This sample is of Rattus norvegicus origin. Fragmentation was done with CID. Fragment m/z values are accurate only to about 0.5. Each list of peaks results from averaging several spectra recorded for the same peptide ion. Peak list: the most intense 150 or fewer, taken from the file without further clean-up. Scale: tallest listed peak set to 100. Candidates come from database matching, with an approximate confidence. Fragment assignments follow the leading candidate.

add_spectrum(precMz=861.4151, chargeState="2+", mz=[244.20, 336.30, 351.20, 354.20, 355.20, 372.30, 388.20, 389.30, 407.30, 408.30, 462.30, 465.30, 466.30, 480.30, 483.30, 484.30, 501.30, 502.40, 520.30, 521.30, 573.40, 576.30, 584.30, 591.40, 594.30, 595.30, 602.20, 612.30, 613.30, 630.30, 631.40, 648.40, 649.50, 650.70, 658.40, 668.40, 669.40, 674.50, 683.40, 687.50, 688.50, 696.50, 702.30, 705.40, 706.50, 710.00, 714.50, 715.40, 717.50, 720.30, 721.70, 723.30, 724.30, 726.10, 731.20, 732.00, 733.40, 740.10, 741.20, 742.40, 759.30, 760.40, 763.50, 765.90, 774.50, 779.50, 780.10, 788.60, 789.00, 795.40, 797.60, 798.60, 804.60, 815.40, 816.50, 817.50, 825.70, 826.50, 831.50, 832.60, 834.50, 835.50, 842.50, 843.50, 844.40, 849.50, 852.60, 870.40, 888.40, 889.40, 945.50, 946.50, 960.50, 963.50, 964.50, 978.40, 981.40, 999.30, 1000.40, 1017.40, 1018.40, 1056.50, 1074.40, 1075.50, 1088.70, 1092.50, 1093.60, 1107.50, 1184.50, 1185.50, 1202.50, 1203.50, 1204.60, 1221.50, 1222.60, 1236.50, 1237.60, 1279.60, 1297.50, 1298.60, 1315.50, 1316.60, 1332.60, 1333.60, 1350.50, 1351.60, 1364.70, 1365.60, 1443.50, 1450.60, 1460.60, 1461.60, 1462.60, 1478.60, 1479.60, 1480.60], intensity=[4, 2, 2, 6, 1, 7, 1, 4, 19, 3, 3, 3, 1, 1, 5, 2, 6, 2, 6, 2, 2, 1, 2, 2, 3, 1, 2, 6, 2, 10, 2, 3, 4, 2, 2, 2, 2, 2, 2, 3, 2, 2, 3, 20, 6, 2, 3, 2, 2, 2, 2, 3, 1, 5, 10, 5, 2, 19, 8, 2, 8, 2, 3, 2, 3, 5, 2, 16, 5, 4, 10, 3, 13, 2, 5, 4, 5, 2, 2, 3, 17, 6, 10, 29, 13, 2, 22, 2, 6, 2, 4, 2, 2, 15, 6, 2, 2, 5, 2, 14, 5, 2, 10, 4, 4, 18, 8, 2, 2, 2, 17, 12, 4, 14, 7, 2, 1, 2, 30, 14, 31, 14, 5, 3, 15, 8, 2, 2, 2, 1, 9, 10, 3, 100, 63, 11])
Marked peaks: y2 +PK = 244.20, y3 +Y = 407.30, y4 +I = 520.30, y5 +K = 648.40, y6 +G = 705.40, y7 +E = 834.50, y8 +E = 963.50, y9 +E = 1092.50, y10 +E = 1221.50, y11 +E = 1350.50, y12 +E = 1479.60, y13++ +K = 804.60, b5 = 501.30, b6 +E = 630.30, b7 +E = 759.30, b8 +E = 888.40, b9 +E = 1017.40, b10 +G = 1074.40, b11 +K = 1202.50, b12 +I = 1315.50, b13 +Y = 1478.60, b14++ +P = 788.60, y7-H2O = 816.50, y8-H2O = 945.50, y11-H2O = 1332.60, b4-H2O = 354.20, b5-H2O = 483.30, b6-H2O = 612.30, b8-H2O = 870.40, b9-H2O = 999.30, b12-H2O = 1297.50, b13-H2O = 1460.60, b13-NH3 or y12-H2O = 1461.60, prec-H2O++ = 852.60, y3 13C = 408.30, b5-H2O 13C = 484.30, b5 13C = 502.40, y4 13C = 521.30, y6 13C = 706.50, b7 13C = 760.40, y7 13C = 835.50, b8 13C = 889.40, y8 13C = 964.50, b9 13C = 1018.40, y9 13C = 1093.60, y10 13C = 1222.60, b12-H2O 13C = 1298.60, b12 13C = 1316.60, y11 13C = 1351.60, y12 13C = 1480.60
Top candidate: GGKEEEEEEGKIYPK
Match confidence: 0.99
Alternatives: none close
PTMs: none | Calculated monoisotopic mass: 1720.8156 Da | Matched intensity: 68% | Protein match: Secretogranin-1 (Chgb, O35314) | Protein positions: 159-173 | Taxon: Rattus norvegicus | Order not fixed by the main ion series: none